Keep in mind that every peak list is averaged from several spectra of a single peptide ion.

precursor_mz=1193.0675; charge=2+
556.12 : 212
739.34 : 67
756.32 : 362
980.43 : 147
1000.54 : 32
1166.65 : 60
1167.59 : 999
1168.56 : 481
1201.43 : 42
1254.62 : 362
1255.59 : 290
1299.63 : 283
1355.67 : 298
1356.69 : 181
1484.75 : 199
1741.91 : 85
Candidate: QSENNAQEETSPLTTPNANIAR - possible
Fragment assignments: 1167.59 y11, 1254.62 y12, 1355.67 y13, 1484.75 y14, 1741.91 y16, 556.12 b5-17, 1201.43 b11-17, 1168.56 y11 isotope, 1255.59 y12 isotope, 1356.69 y13 isotope

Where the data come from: In terms of species, the sample is from Zea mays. Which fragmentation method? HCD. Fragment masses are of low resolution, good to about 0.5 m/z.